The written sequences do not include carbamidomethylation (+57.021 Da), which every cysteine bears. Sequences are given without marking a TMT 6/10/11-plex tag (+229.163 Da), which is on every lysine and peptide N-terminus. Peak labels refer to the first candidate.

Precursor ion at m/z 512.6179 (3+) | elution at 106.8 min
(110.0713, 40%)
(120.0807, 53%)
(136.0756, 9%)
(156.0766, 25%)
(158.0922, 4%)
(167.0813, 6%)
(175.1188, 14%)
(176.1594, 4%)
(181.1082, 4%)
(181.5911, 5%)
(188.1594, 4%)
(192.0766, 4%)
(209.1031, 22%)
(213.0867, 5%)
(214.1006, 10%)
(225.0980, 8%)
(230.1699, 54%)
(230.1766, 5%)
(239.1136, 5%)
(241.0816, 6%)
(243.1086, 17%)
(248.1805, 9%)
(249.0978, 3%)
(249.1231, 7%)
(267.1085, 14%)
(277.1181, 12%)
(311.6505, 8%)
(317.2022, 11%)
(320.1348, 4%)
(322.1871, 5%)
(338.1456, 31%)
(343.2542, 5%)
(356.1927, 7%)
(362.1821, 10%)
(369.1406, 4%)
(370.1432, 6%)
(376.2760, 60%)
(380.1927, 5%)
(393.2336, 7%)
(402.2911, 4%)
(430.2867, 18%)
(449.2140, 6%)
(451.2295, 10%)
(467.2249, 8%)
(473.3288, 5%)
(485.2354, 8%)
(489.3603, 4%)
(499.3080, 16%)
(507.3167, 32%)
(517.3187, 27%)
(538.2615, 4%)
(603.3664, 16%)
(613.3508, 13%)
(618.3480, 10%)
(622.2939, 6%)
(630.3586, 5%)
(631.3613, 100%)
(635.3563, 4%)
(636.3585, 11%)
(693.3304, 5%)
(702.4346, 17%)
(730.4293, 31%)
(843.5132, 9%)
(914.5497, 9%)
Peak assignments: b4 (631.36), tag ion (230.17), imm H (110.07), b5 (730.43), AHE internal (338.15), b3 (517.32), y1 (156.08), AH internal (209.10), b2 (430.29), a5 (702.43), y2 (243.11), a4 (603.37), b3-H2O (499.31), HE internal (267.11), b4-H2O (613.35), b1 (317.20), HEI-H2O internal (362.18), IAHE internal (451.23), b6 (843.51), b7 (914.55), y5^2 (311.65), y4-H2O (467.22), y2-H2O (225.10), y4 (485.24), y3 (356.19), y5 (622.29), IAH internal (322.19), y6 (693.33), HE-CO internal (239.11), HEI internal (380.19), a2 (402.29), AH-CO internal (181.11), AHE-H2O internal (320.13), HE-H2O internal (249.10)
Top candidate: SLSNVIAHEISH
Match probability: 99%
Modified residues: only the fixed ones | Monoisotopic mass: 1534.8306 Da | Specificity: one end was not made by the enzyme | Order not shown by the fragments: none

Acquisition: Source species: Sus scrofa domesticus. Lung proteins extracted by boiling in SDS/NP-40 lysis buffer, BCA and in-gel quantitation, TMT 11-plex labelling, peptide fractionation, Orbitrap LC-MS with MS2, SPS-MS3 or RTS-MS3 acquisition. Sample details: material: lung tissue; tmt mix: control and hydrogen sulfide inhalation lung samples; fraction: fraction 4. Protease for the digest: trypsin. Mass spectrometer Orbitrap Fusion Lumos, fragmentation HCD.